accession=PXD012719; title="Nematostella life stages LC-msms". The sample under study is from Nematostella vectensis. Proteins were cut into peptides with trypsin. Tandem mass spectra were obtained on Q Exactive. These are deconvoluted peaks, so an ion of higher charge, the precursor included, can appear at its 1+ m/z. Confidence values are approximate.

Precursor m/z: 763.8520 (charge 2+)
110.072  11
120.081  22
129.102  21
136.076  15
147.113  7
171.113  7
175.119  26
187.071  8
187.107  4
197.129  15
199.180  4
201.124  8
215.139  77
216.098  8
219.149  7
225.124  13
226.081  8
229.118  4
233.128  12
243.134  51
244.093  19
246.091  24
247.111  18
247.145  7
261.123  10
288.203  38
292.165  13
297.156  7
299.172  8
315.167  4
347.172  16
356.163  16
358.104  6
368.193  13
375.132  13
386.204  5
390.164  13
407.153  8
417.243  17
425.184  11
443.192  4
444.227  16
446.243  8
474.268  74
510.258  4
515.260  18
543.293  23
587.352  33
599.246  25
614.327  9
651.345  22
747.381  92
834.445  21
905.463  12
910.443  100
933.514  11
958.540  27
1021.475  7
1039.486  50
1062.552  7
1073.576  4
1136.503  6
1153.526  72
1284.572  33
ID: ELMNEYC(cam)IGELR [99%]
Share of listed intensity explained: 66%
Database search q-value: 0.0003
From protein: Cytochrome b5 (NEMVEDRAFT_v1g107007, A7S6Y9)
Position in protein: 72-83
Order not shown by the fragments: E1-L2
What each peak is: y7 (910.443), y6 (747.381), a2 (215.139), y4 (474.268), y9 (1153.526), b2 (243.134), y8 (1039.486), y2 (288.203), y5 (587.352), y10 (1284.572), y1 (175.119), b5-H2O (599.246), internal-MN (246.091), internal-NE (244.093), y3 (417.243), b3-H2O (356.163), immonium Y (136.076), internal-MNE (375.132), b2-H2O (225.124), internal-NEY (407.153), internal-GE (187.071), internal-NE-CO (216.098), internal-NE-H2O (226.081), y8-H2O (1021.475), internal-IG (171.113), y9-NH3 (1136.503)